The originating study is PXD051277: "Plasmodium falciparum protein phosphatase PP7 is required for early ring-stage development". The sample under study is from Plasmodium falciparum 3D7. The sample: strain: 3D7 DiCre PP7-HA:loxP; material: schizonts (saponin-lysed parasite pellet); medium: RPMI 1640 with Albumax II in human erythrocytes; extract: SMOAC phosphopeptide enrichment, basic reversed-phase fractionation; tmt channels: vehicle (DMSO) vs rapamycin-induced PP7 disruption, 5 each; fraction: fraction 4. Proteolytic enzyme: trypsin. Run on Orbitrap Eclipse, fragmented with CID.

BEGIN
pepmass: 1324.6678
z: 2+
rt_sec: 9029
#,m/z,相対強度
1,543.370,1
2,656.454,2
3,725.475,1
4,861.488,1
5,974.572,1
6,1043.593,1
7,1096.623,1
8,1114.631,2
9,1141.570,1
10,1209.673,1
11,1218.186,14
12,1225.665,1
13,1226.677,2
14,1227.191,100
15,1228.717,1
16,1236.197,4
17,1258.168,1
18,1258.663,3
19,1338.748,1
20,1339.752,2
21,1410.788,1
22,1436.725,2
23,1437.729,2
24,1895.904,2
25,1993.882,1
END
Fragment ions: y5 861.488 | y6 974.572 | y7 1141.570 | b3 543.370 | b4 656.454 | b10 1436.725 | y7-H3PO4 1043.593 | y8-H3PO4 1114.631 | b5-H3PO4 725.475 | b8-H3PO4 1096.623 | b9-H3PO4 1225.665 | b10-H3PO4 1338.748 | b10-H3PO4 isotope 1339.752 | b10 isotope 1437.729
Assignment: [TMT6plex]-SILIS[Phospho]QNEEIAS[Phospho]LNEELK[TMT6plex]
Certainty: 0.90
Modified residues: a TMT 6/10/11-plex tag on the N-terminus, phosphorylation on S5, phosphorylation on S12 and a TMT 6/10/11-plex tag on K18 | Chemical formula: C103[13C]8H190N24[15N]2O43P2 | Monoisotopic mass: 2647.3164 Da | Error: +1.7 ppm | Matched intensity: 13% | Taxon: Plasmodium falciparum